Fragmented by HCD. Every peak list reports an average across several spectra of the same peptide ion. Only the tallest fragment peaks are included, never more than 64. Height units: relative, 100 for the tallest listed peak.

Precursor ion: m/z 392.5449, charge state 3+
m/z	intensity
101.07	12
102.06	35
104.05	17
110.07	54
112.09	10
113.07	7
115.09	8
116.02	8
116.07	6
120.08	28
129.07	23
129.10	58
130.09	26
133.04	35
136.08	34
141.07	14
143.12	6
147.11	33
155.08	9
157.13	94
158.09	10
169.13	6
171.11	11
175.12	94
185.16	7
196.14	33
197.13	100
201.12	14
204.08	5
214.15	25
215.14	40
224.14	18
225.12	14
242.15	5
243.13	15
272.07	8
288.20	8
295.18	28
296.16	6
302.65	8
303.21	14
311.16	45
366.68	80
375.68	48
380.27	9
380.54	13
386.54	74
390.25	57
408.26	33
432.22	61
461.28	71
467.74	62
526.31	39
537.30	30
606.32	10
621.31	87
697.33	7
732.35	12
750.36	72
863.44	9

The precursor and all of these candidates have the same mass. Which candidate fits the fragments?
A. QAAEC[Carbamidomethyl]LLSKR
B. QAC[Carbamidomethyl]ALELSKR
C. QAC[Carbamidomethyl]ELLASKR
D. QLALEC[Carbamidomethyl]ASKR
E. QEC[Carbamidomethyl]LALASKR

Which one? D, QLALEC[Carbamidomethyl]ASKR.

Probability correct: 99%
Marked peaks: 175.12 -> y1, 303.21 -> y2, 390.25 -> y3, 461.28 -> y4, 621.31 -> y5, 311.16 -> y5 2+, 750.36 -> y6, 375.68 -> y6 2+, 863.44 -> y7, 432.22 -> y7 2+, 467.74 -> y8 2+, 242.15 -> b2, 158.09 -> y1-NH3, 302.65 -> y5-NH3 2+, 732.35 -> y6-H2O, 366.68 -> y6-H2O 2+, 224.14 -> b2-H2O, 225.12 -> b2-NH3, 295.18 -> b3-H2O, 296.16 -> b3-NH3, 408.26 -> b4-H2O, 537.30 -> b5-H2O, 697.33 -> b6-H2O, 101.07 -> a1, 214.15 -> a2, 386.54 -> prec-H2O 3+, 215.14 -> int. LE-CO, 243.13 -> int. LE, 102.06 -> imm. E, 112.09 -> imm. R-NH3, 133.04 -> imm. C(cam)